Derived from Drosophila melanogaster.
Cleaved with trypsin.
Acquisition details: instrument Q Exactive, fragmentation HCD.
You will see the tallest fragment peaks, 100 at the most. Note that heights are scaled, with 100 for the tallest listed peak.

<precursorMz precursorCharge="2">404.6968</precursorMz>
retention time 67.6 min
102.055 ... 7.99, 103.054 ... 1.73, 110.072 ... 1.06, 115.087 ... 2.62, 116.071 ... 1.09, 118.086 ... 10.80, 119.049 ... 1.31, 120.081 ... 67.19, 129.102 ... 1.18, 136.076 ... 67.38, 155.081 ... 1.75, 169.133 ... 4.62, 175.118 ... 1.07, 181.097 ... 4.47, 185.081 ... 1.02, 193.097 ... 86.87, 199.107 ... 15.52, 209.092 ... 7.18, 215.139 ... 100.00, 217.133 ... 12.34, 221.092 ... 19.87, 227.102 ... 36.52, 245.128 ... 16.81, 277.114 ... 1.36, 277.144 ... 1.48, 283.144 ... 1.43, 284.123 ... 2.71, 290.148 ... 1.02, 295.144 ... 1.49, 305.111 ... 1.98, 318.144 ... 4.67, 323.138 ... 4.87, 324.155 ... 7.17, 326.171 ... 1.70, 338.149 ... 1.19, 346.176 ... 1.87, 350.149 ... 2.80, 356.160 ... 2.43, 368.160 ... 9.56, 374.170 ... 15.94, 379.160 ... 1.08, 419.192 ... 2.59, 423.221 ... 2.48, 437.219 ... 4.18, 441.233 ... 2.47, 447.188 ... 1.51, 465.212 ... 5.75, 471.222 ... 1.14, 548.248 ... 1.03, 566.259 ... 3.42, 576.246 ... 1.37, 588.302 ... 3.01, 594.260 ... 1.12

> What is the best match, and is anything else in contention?
GYFPEPV
Assignment confidence: 95%

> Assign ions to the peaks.
102.055  imm(E)
118.086  y1
120.081  imm(F)
136.076  imm(Y)
193.097  a2
199.107  int PE-CO
209.092  int PE-H2O
215.139  y2
217.133  int FP-CO
221.092  b2
227.102  int PE
245.128  int FP
324.155  int PEP
326.171  y3-H2O
350.149  b3-H2O
356.160  int FPE-H2O
368.160  b3
374.170  int FPE
423.221  y4-H2O
437.219  a4
441.233  y4
465.212  b4
471.222  int FPEP
566.259  a5
576.246  b5-H2O
588.302  y5
594.260  b5

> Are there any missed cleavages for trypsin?
None present.